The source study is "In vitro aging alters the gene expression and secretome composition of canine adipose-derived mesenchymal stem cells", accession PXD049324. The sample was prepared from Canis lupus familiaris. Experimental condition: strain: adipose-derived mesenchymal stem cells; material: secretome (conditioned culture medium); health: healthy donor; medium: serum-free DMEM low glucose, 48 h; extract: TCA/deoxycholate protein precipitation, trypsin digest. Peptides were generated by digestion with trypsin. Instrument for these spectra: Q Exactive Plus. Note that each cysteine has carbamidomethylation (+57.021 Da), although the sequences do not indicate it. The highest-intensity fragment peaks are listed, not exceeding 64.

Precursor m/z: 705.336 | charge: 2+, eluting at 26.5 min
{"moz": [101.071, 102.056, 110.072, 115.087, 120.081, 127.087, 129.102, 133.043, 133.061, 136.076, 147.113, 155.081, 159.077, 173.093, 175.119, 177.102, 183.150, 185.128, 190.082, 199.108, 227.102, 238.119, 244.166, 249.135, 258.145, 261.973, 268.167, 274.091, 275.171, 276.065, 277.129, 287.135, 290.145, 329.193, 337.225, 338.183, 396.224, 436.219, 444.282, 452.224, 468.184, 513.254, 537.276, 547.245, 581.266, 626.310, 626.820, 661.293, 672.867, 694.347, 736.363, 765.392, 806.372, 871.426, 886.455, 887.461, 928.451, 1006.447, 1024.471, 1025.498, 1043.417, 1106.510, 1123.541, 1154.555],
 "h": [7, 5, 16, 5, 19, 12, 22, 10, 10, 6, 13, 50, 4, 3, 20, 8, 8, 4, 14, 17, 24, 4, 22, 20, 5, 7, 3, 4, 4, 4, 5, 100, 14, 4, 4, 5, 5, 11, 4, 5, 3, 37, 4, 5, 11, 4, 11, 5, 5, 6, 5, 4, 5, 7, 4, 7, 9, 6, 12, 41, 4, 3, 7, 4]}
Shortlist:
1) GTPEPGPLNAADDR (99%)
PTMs: none
Chemical formula: C58H92N18O23
Matched intensity: 25%
Observed mass: 1408.657 Da
Stretches of unproven order: G1-T2, P7-L8, A10-D12
Assigned peaks: 102.06: imm E; 159.08: b2; 175.12: y1; 238.12: b3-H2O; 268.17: GPL internal; 290.15: y2; 396.22: PLNA internal; 436.22: y8 2+; 513.25: y10 2+; 547.25: y5; 626.31: y12 2+; 661.29: y6; 871.43: y8; 928.45: y9; 1025.50: y10; 1154.56: y11